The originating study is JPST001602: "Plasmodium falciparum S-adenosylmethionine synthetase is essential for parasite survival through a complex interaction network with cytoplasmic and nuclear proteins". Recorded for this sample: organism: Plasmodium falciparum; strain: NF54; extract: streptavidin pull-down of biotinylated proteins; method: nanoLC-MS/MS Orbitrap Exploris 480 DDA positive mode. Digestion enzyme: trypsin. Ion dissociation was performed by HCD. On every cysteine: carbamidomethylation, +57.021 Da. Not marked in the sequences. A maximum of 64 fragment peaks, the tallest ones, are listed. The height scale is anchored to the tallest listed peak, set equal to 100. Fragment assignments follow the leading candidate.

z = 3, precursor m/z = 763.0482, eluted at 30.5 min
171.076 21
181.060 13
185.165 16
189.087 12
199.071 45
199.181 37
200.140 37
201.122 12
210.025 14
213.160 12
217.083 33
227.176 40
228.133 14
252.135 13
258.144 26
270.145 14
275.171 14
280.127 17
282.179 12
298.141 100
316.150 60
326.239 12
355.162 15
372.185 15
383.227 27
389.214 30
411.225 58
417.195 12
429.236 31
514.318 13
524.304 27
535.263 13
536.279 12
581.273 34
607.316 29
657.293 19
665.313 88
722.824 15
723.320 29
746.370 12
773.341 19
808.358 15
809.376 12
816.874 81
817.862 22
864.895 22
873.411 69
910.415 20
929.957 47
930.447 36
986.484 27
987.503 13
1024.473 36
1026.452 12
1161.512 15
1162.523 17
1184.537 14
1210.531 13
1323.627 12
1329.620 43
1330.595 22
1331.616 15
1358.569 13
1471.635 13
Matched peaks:
185.17	int(VL-CO)
189.09	a2
199.07	b2-H2O
199.18	int(LL-CO)
201.12	int(LS)
213.16	int(VL)
217.08	b2
227.18	int(LL)
258.14	y2-NH3
275.17	y2
298.14	b3-H2O
316.15	b3
372.19	y3-NH3
389.21	y3
411.23	b4-H2O
417.20	int(LSTD)
429.24	b4
524.30	b5-H2O
536.28	y4
581.27	y10++
607.32	y5
665.31	y12++
722.82	y13++
773.34	y14++
808.36	y15-NH3++
809.38	y7
816.87	y15++
864.90	y16-NH3++
873.41	y16++
910.42	y8
929.96	y17++
986.48	y18++
1024.47	y9
1161.51	y10
1162.52	y10 isotope
1329.62	y12
ID: ESVLLLSTDPAHNTSDAFNQK
Conf.: 99%
Lower-ranked matches: nothing close
Mods: none
Formula: C98H155N27O36
Theoretical neutral mass: 2286.1128 Da
Mass error: +4.4 ppm
Share of listed intensity explained: 71%
Backbone bonds with an ion: 16 of 20
Measured neutral mass: 2286.123 Da
Order not fixed by the main ion series: E1-S2, P10-A11, S15-D16, Q20-K21